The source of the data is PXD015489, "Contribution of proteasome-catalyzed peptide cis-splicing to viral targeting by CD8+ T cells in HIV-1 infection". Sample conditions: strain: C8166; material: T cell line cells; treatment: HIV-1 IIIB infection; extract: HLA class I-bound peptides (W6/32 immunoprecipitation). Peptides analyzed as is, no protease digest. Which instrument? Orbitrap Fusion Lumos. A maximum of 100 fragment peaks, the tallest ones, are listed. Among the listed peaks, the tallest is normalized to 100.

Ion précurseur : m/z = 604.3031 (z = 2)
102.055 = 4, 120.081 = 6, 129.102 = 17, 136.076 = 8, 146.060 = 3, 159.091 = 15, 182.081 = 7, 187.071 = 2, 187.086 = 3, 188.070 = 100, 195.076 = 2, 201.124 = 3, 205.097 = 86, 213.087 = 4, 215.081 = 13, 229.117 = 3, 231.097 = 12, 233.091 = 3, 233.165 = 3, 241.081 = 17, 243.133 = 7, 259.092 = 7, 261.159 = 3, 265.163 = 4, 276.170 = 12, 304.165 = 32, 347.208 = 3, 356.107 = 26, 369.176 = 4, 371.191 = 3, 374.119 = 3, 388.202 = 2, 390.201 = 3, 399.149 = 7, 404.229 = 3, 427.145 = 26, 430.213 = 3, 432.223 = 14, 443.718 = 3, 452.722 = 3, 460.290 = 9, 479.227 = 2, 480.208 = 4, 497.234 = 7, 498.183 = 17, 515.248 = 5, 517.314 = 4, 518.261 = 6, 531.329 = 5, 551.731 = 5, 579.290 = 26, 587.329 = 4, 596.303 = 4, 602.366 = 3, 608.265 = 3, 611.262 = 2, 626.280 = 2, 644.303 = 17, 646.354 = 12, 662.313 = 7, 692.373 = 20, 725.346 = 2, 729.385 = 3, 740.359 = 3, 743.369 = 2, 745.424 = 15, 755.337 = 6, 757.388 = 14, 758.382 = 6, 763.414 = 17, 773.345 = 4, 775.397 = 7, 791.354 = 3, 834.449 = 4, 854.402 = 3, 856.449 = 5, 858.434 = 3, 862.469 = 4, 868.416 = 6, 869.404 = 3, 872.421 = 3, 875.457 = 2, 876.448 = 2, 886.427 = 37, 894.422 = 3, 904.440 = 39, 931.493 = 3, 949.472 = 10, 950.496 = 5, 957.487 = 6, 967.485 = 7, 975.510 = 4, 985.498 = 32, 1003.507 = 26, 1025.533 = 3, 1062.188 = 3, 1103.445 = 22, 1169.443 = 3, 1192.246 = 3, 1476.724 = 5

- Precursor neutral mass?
  Taking the proton mass 1.00728 off the m/z and then multiplying by 2 gives 1206.592 Da.

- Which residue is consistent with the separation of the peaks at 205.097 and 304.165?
  A residue mass of 99.068, that of valine (V), matches the observed gap of 99.068.

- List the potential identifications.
  1) EEKQFLEVW (99%)

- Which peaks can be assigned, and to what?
  205.097 -> y1 +W, 304.165 -> y2 +V, 259.092 -> b2 +EE, 515.248 -> b4 +KQ, 662.313 -> b5 +F, 775.397 -> b6 +L, 388.202 -> b6^2+, 904.440 -> b7 +E, 452.722 -> b7^2+, 1003.507 -> b8 +V, 187.086 -> y1-H2O, 931.493 -> y7-H2O, 241.081 -> b2-H2O, 369.176 -> b3-H2O, 497.234 -> b4-H2O, 644.303 -> b5-H2O, 757.388 -> b6-H2O, 886.427 -> b7-H2O, 443.718 -> b7-H2O^2+, 985.498 -> b8-H2O, 102.055 -> a1, 231.097 -> a2, 876.448 -> a7, 975.510 -> a8, 201.124 -> internal-EV-CO, 229.117 -> internal-EV, 233.165 -> internal-FL-CO, 243.133 -> internal-LE, 261.159 -> internal-FL, 390.201 -> internal-FLE, 404.229 -> internal-KQF, 517.314 -> internal-KQFL, 518.261 -> internal-QFLE, 120.081 -> Imm-F, 159.091 -> Imm-W